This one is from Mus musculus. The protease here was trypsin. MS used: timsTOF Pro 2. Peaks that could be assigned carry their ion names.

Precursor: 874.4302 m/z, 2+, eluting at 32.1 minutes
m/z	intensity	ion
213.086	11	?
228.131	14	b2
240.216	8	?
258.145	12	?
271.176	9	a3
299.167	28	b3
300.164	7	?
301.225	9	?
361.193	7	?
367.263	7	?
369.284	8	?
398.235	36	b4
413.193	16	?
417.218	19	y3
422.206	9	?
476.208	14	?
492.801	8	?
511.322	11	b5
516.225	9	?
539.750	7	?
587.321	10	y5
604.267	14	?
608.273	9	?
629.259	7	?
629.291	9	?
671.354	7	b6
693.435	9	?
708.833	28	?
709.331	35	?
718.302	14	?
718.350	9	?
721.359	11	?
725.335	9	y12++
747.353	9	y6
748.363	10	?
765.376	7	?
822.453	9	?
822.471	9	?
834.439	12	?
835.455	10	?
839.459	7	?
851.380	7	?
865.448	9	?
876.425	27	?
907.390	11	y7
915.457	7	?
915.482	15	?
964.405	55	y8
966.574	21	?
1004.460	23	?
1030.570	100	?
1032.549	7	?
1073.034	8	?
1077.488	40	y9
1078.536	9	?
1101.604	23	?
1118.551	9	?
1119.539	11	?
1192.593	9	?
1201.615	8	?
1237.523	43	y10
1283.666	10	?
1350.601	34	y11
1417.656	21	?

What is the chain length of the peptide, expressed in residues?
The peptide has 15 residues.

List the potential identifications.
NLAVLC[+57.0215]LGC[+57.0215]C[+57.0215]GLQNR
Posterior probability: 99%
Could also be: none

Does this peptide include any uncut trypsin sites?
Zero missed sites.

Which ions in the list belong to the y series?
y3, y5, y6, y7, y8, y9, y10, y11 and y12.